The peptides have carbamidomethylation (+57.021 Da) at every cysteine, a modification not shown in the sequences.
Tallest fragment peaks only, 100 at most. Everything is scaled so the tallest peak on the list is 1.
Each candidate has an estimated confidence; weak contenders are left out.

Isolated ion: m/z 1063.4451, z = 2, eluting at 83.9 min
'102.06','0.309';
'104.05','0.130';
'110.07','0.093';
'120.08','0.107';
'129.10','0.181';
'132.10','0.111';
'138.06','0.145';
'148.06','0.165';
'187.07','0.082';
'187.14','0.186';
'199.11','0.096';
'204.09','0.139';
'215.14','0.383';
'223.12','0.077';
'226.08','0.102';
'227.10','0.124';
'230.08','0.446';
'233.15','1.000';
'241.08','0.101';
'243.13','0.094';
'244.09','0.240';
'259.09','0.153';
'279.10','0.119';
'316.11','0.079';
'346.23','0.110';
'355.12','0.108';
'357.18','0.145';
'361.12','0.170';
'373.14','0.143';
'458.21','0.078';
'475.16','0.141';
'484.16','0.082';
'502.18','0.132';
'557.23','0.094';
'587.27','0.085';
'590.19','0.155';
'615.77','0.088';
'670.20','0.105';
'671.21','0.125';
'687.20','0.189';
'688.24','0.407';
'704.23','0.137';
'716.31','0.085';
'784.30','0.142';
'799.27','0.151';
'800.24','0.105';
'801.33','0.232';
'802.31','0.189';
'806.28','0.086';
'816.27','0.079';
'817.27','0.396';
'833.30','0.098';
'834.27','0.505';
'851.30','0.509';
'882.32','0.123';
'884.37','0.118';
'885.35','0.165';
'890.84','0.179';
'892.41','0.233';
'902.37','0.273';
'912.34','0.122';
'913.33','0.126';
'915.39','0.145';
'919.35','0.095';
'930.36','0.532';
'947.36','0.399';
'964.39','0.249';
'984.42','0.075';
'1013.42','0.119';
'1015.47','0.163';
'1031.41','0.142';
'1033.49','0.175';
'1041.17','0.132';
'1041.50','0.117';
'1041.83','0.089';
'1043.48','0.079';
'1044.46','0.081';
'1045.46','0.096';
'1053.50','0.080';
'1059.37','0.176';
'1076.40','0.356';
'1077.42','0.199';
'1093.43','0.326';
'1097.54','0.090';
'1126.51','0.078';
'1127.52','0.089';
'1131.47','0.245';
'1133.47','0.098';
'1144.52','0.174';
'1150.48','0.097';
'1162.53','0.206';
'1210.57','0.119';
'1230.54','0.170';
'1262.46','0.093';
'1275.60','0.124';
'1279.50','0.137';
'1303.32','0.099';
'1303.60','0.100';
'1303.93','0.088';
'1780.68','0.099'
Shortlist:
#1 DNMNDNFLEGEEENELTL	99%
Modifications: none
Elemental formula: C87H132N22O38S
Mass error: -1.7 ppm
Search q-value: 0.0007
Species: Homo sapiens
Neutral mass: 2124.876 Da
Order not fixed by the main ion series: D1-N2, G10-E11, E12-E15
Matched peaks: y(1) 132.10; y(2) 233.15; y(3) 346.23; y(11) 1275.60; b(2) 230.08; b(3) 361.12; b(4) 475.16; b(5) 590.19; b(6) 704.23; b(7) 851.30; b(8) 964.39; b(9) 1093.43; b(11) 1279.50; b(15) 1780.68; y(2)-18 215.14; y(9)-18 1015.47; y(10)-18 1144.52; b(7)-18 833.30; b(7)-17 834.27; b(8)-17 947.36; b(9)-17 1076.40; b(11)-17 1262.46; internal-EGE 316.11; internal-EEN-18 355.12; internal-NEL 357.18; internal-EEN 373.14; internal-EEEN 502.18; immonium E 102.06; immonium M 104.05; immonium F 120.08

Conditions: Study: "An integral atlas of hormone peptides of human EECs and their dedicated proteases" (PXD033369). The sample was obtained from Homo sapiens. The sample: genotype: wild type. The analysis was done without digesting the sample with a protease. Data were collected on Orbitrap Exploris 480.